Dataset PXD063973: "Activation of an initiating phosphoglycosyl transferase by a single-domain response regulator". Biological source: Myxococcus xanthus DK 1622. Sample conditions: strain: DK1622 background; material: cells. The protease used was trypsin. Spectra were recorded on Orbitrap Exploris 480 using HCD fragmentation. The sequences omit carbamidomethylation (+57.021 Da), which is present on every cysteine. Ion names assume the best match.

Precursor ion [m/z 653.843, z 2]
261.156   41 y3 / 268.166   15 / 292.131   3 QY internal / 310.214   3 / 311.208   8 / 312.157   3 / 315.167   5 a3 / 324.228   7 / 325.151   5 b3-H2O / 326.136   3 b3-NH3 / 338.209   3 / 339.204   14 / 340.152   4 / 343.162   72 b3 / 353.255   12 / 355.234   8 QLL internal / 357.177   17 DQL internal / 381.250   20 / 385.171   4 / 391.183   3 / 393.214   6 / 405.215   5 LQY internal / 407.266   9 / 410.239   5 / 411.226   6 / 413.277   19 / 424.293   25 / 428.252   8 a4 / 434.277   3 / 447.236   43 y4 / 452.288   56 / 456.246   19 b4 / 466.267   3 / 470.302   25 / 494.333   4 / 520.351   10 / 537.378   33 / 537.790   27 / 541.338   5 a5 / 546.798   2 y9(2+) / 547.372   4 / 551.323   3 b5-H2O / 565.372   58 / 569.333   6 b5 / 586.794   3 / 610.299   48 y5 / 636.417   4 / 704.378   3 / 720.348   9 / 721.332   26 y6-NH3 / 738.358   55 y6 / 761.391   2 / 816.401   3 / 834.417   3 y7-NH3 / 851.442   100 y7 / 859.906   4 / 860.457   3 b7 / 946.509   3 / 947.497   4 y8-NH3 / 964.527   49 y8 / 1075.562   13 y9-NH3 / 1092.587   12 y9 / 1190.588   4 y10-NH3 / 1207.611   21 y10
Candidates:
- VDQLLQYWGGK [0.99]
Chemical formula: C61H91N15O17 | Theoretical neutral mass: 1305.6717 Da | Share of listed intensity explained: 58% | Protein: Polyhydroxyalkanoic acid system protein (MXAN_4137, Q1D4W1) | Taxon: Myxococcus xanthus | Order not shown by the fragments: G9-K11